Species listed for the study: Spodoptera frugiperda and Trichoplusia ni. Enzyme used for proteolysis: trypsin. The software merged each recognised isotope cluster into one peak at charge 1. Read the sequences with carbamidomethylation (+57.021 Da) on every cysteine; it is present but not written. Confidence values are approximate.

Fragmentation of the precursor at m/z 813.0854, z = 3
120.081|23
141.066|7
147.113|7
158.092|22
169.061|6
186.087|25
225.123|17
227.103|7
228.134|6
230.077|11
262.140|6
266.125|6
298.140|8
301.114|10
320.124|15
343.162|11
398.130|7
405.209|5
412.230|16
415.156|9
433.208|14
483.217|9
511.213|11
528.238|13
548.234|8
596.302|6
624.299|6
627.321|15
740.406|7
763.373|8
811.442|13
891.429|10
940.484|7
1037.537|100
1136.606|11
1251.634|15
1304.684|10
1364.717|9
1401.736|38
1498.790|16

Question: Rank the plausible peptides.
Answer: NADNLLLDGFLDVPEALSQHQK
Probability correct: 0.99

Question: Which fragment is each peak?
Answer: 1037.537 y9, 186.087 b2, 120.081 immonium F, 158.092 a2, 412.230 y3, 320.124 internal DGF, 627.321 y5, 1251.634 y11, 433.208 internal LDGF, 528.238 b5, 811.442 y7, 230.077 internal DN, 1136.606 y10, 511.213 b5-NH3, 343.162 internal DNL, 301.114 b3, 1364.717 y12, 415.156 b4, 298.140 internal PEA, 147.113 y1, 940.484 y8, 740.406 y6, 227.103 internal PE, 398.130 b4-NH3, 169.061 b2-NH3, 266.125 internal QH, 228.134 internal NL, 624.299 b6-NH3

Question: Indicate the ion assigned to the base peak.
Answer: m/z 1037.537 is due to y9, that is, the last 9 residues (PEALSQHQK), charge 1+.

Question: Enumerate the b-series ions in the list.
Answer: b2, b3, b4 and b5.

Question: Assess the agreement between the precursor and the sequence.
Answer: Theoretical m/z = 813.0834, thus error = +2.4 ppm.